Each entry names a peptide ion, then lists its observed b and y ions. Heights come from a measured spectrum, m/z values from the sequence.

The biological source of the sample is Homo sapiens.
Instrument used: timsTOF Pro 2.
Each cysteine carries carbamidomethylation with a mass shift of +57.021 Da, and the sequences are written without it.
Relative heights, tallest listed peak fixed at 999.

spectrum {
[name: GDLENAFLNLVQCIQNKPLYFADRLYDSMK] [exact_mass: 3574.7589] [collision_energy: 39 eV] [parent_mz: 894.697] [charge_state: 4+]
| Peak | 质荷比 | 相对强度 | 归属 |
| ---: | ---: | ---: | ---: |
| 1 | 286.140 | 656 | b_3 |
| 2 | 365.185 | 406 | y_3 |
| 3 | 415.182 | 656 | b_4 |
| 4 | 529.225 | 135 | b_5 |
| 5 | 600.262 | 500 | b_6 |
| 6 | 747.331 | 125 | b_7 |
| 7 | 809.900 | 884 | y_13 2+ |
| 8 | 860.415 | 541 | b_8 |
| 9 | 912.461 | 354 | y_7 |
| 10 | 979.494 | 125 | b_17 2+ |
| 11 | 994.999 | 208 | y_16 2+ |
| 12 | 1051.541 | 104 | y_17 2+ |
| 13 | 1084.562 | 260 | b_19 2+ |
| 14 | 1098.525 | 291 | y_9 |
| 15 | 1131.556 | 125 | y_18 2+ |
| 16 | 1195.585 | 999 | y_19 2+ |
| 17 | 1245.119 | 239 | y_20 2+ |
| 18 | 1245.593 | 572 | y_10 |
| 19 | 1301.661 | 395 | y_21 2+ |
| 20 | 1358.683 | 323 | y_22 2+ |
| 21 | 1408.657 | 114 | y_11 |
| 22 | 1415.225 | 229 | y_23 2+ |
| 23 | 1488.759 | 448 | y_24 2+ |
}

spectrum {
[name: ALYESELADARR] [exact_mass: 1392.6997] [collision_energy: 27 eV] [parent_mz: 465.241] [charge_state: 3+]
| Peak | 质荷比 | 相对强度 | 归属 |
| ---: | ---: | ---: | ---: |
| 1 | 294.664 | 425 | y_5 2+ |
| 2 | 331.220 | 215 | y_2 |
| 3 | 348.192 | 185 | b_3 |
| 4 | 351.206 | 889 | y_6 2+ |
| 5 | 402.257 | 370 | y_3 |
| 6 | 415.728 | 215 | y_7 2+ |
| 7 | 459.244 | 524 | y_8 2+ |
| 8 | 517.284 | 135 | y_4 |
| 9 | 523.765 | 340 | y_9 2+ |
| 10 | 588.321 | 115 | y_5 |
| 11 | 605.297 | 999 | y_10 2+ |
| 12 | 610.301 | 50 | b_11 2+ |
| 13 | 661.839 | 455 | y_11 2+ |
| 14 | 701.405 | 215 | y_6 |
| 15 | 806.393 | 235 | b_7 |
| 16 | 830.448 | 180 | y_7 |
| 17 | 917.480 | 145 | y_8 |
| 18 | 1046.522 | 50 | y_9 |
}

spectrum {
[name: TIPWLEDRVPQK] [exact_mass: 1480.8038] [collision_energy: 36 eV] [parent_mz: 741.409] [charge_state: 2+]
| Peak | 质荷比 | 相对强度 | 归属 |
| ---: | ---: | ---: | ---: |
| 1 | 372.224 | 766 | y_3 |
| 2 | 498.271 | 424 | b_4 |
| 3 | 627.394 | 342 | y_5 |
| 4 | 740.398 | 287 | b_6 |
| 5 | 742.421 | 999 | y_6 |
| 6 | 871.463 | 506 | y_7 |
| 7 | 984.547 | 575 | y_8 |
| 8 | 1011.526 | 630 | b_8 |
| 9 | 1170.627 | 506 | y_9 |
| 10 | 1267.679 | 534 | y_10 |
}

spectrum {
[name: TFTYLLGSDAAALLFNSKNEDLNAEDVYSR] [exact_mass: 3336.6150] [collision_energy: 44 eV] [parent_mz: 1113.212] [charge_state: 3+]
| Peak | 质荷比 | 相对强度 | 归属 |
| ---: | ---: | ---: | ---: |
| 1 | 249.123 | 937 | b_2 |
| 2 | 350.171 | 999 | b_3 |
| 3 | 513.234 | 208 | b_4 |
| 4 | 524.283 | 208 | y_4 |
| 5 | 739.403 | 208 | b_6 |
| 6 | 1193.102 | 229 | b_22 2+ |
| 7 | 1271.606 | 874 | y_23 2+ |
| 8 | 1300.117 | 708 | y_24 2+ |
| 9 | 1310.586 | 479 | y_11 |
| 10 | 1356.659 | 458 | y_25 2+ |
| 11 | 1413.201 | 812 | y_26 2+ |
| 12 | 1494.733 | 458 | y_27 2+ |
}

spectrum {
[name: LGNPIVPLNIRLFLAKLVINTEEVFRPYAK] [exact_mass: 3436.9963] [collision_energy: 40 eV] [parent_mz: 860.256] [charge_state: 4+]
| Peak | 质荷比 | 相对强度 | 归属 |
| ---: | ---: | ---: | ---: |
| 1 | 285.156 | 221 | b_3 |
| 2 | 382.208 | 999 | b_4 |
| 3 | 478.266 | 586 | y_4 |
| 4 | 495.293 | 471 | b_5 |
| 5 | 594.361 | 423 | b_6 |
| 6 | 594.367 | 279 | b_11 2+ |
| 7 | 620.322 | 192 | y_10 2+ |
| 8 | 634.367 | 317 | y_5 |
| 9 | 677.344 | 106 | y_11 2+ |
| 10 | 691.414 | 259 | b_7 |
| 11 | 733.886 | 135 | y_12 2+ |
| 12 | 781.436 | 336 | y_6 |
| 13 | 986.627 | 288 | b_18 2+ |
| 14 | 1009.547 | 403 | y_8 |
| 15 | 1138.589 | 96 | y_9 |
| 16 | 1239.637 | 307 | y_10 |
| 17 | 1353.680 | 500 | y_11 |
| 18 | 1422.829 | 355 | y_24 2+ |
| 19 | 1466.764 | 288 | y_12 |
}

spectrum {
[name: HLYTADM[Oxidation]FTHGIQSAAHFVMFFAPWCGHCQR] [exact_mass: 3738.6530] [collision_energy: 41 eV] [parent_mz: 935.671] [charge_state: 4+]
| Peak | 质荷比 | 相对强度 | 归属 |
| ---: | ---: | ---: | ---: |
| 1 | 329.148 | 790 | y_5 2+ |
| 2 | 548.742 | 538 | b_9 2+ |
| 3 | 550.729 | 428 | y_8 2+ |
| 4 | 586.248 | 604 | y_9 2+ |
| 5 | 1003.398 | 121 | y_7 |
| 6 | 1022.970 | 538 | b_18 2+ |
| 7 | 1100.451 | 999 | y_8 |
| 8 | 1171.488 | 121 | y_9 |
| 9 | 1211.559 | 132 | b_21 2+ |
| 10 | 1225.559 | 110 | y_20 2+ |
| 11 | 1318.557 | 230 | y_10 |
| 12 | 1322.599 | 165 | y_22 2+ |
| 13 | 1465.625 | 285 | y_11 |
}

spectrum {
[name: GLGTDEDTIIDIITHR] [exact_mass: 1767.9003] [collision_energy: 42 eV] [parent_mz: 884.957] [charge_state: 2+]
| Peak | 质荷比 | 相对强度 | 归属 |
| ---: | ---: | ---: | ---: |
| 1 | 312.178 | 74 | y_2 |
| 2 | 329.182 | 283 | b_4 |
| 3 | 413.226 | 540 | y_3 |
| 4 | 444.209 | 432 | b_5 |
| 5 | 526.310 | 999 | y_4 |
| 6 | 573.251 | 351 | b_6 |
| 7 | 639.394 | 412 | y_5 |
| 8 | 688.278 | 283 | b_7 |
| 9 | 754.421 | 257 | y_6 |
| 10 | 789.326 | 270 | b_8 |
| 11 | 867.505 | 554 | y_7 |
| 12 | 902.410 | 209 | b_9 |
| 13 | 980.589 | 621 | y_8 |
| 14 | 1015.494 | 149 | b_10 |
| 15 | 1081.636 | 378 | y_9 |
| 16 | 1130.521 | 297 | b_11 |
| 17 | 1196.663 | 270 | y_10 |
| 18 | 1243.605 | 297 | b_12 |
| 19 | 1325.706 | 324 | y_11 |
| 20 | 1440.733 | 74 | y_12 |
| 21 | 1598.802 | 162 | y_14 |
}

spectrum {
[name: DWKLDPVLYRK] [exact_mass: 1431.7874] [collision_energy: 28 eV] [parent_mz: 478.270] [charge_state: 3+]
| Peak | 质荷比 | 相对强度 | 归属 |
| ---: | ---: | ---: | ---: |
| 1 | 303.214 | 742 | y_2 |
| 2 | 388.245 | 534 | y_6 2+ |
| 3 | 466.277 | 597 | y_3 |
| 4 | 543.293 | 319 | b_4 |
| 5 | 579.361 | 999 | y_4 |
| 6 | 658.320 | 416 | b_5 |
| 7 | 678.430 | 90 | y_5 |
| 8 | 755.372 | 76 | b_6 |
| 9 | 775.482 | 97 | y_6 |
| 10 | 854.441 | 76 | b_7 |
}

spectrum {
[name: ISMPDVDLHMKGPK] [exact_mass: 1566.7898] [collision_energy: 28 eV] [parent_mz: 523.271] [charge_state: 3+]
| Peak | 质荷比 | 相对强度 | 归属 |
| ---: | ---: | ---: | ---: |
| 1 | 244.166 | 202 | y_2 |
| 2 | 349.194 | 41 | y_6 2+ |
| 3 | 429.282 | 136 | y_4 |
| 4 | 463.250 | 380 | y_8 2+ |
| 5 | 512.784 | 322 | y_9 2+ |
| 6 | 560.323 | 149 | y_5 |
| 7 | 570.298 | 87 | y_10 2+ |
| 8 | 618.824 | 999 | y_11 2+ |
| 9 | 684.344 | 132 | y_12 2+ |
| 10 | 697.381 | 41 | y_6 |
| 11 | 810.465 | 111 | y_7 |
| 12 | 925.492 | 120 | y_8 |
| 13 | 1024.561 | 157 | y_9 |
| 14 | 1139.588 | 50 | y_10 |
| 15 | 1236.641 | 83 | y_11 |
}

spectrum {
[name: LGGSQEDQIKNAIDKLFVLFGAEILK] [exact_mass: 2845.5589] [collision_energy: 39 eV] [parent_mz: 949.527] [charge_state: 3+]
| Peak | 质荷比 | 相对强度 | 归属 |
| ---: | ---: | ---: | ---: |
| 1 | 315.166 | 447 | b_4 |
| 2 | 621.310 | 605 | b_12 2+ |
| 3 | 630.382 | 329 | y_6 |
| 4 | 687.294 | 145 | b_7 |
| 5 | 689.429 | 381 | y_12 2+ |
| 6 | 777.451 | 368 | y_7 |
| 7 | 855.955 | 552 | b_16 2+ |
| 8 | 890.535 | 302 | y_8 |
| 9 | 979.023 | 855 | b_18 2+ |
| 10 | 989.603 | 342 | y_9 |
| 11 | 1035.565 | 776 | b_19 2+ |
| 12 | 1136.671 | 158 | y_10 |
| 13 | 1137.610 | 999 | b_21 2+ |
| 14 | 1138.157 | 131 | y_20 2+ |
| 15 | 1202.678 | 526 | y_21 2+ |
| 16 | 1249.755 | 315 | y_11 |
| 17 | 1294.192 | 355 | b_24 2+ |
| 18 | 1377.850 | 131 | y_12 |
}

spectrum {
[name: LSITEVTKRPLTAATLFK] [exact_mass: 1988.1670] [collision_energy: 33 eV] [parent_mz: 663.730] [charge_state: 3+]
| Peak | 质荷比 | 相对强度 | 归属 |
| ---: | ---: | ---: | ---: |
| 1 | 201.123 | 436 | b_2 |
| 2 | 294.181 | 330 | y_2 |
| 3 | 407.265 | 298 | y_3 |
| 4 | 415.255 | 606 | b_4 |
| 5 | 508.313 | 606 | y_4 |
| 6 | 514.809 | 287 | b_9 2+ |
| 7 | 544.298 | 712 | b_5 |
| 8 | 559.340 | 489 | y_10 2+ |
| 9 | 623.388 | 117 | y_11 2+ |
| 10 | 643.366 | 138 | b_6 |
| 11 | 650.387 | 266 | y_6 |
| 12 | 673.911 | 712 | y_12 2+ |
| 13 | 723.446 | 351 | y_13 2+ |
| 14 | 744.414 | 298 | b_7 |
| 15 | 751.435 | 638 | y_7 |
| 16 | 787.967 | 531 | y_14 2+ |
| 17 | 791.962 | 414 | b_15 2+ |
| 18 | 838.491 | 287 | y_15 2+ |
| 19 | 848.504 | 712 | b_16 2+ |
| 20 | 895.033 | 999 | y_16 2+ |
| 21 | 938.549 | 701 | y_17 2+ |
| 22 | 961.572 | 425 | y_9 |
| 23 | 1125.663 | 244 | b_10 |
| 24 | 1346.815 | 117 | y_12 |
}

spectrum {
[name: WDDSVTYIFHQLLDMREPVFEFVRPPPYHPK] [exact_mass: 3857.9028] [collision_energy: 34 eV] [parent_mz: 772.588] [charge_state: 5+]
| Peak | 质荷比 | 相对强度 | 归属 |
| ---: | ---: | ---: | ---: |
| 1 | 147.113 | 999 | y_1 |
| 2 | 244.166 | 555 | y_2 |
| 3 | 302.114 | 166 | b_2 |
| 4 | 381.224 | 278 | y_3 |
| 5 | 619.346 | 208 | y_10 2+ |
| 6 | 632.785 | 153 | b_10 2+ |
| 7 | 683.867 | 389 | y_11 2+ |
| 8 | 757.401 | 680 | y_12 2+ |
| 9 | 835.446 | 319 | y_7 |
| 10 | 867.352 | 777 | b_7 |
| 11 | 867.412 | 291 | b_14 2+ |
| 12 | 919.983 | 319 | y_15 2+ |
| 13 | 1063.554 | 153 | y_17 2+ |
| 14 | 1298.181 | 194 | y_21 2+ |
| 15 | 1496.786 | 902 | y_24 2+ |
}

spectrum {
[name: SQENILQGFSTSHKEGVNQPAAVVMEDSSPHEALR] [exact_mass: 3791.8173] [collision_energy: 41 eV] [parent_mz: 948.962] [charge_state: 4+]
| Peak | 质荷比 | 相对强度 | 归属 |
| ---: | ---: | ---: | ---: |
| 1 | 361.701 | 620 | y_6 2+ |
| 2 | 405.217 | 939 | y_7 2+ |
| 3 | 459.183 | 318 | b_4 |
| 4 | 506.246 | 999 | y_9 2+ |
| 5 | 570.768 | 954 | y_10 2+ |
| 6 | 572.267 | 454 | b_5 |
| 7 | 625.342 | 348 | y_5 |
| 8 | 636.288 | 560 | y_11 2+ |
| 9 | 685.352 | 303 | b_6 |
| 10 | 722.394 | 379 | y_6 |
| 11 | 806.393 | 787 | y_15 2+ |
| 12 | 809.426 | 151 | y_7 |
| 13 | 813.410 | 151 | b_7 |
| 14 | 854.920 | 530 | y_16 2+ |
| 15 | 896.458 | 409 | y_8 |
| 16 | 1011.485 | 651 | y_9 |
| 17 | 1054.016 | 711 | y_20 2+ |
| 18 | 1104.532 | 151 | b_10 |
| 19 | 1140.528 | 545 | y_10 |
| 20 | 1212.101 | 333 | b_23 2+ |
| 21 | 1271.568 | 182 | y_11 |
| 22 | 1370.637 | 515 | y_12 |
| 23 | 1429.671 | 182 | b_13 |
| 24 | 1462.204 | 348 | y_27 2+ |
}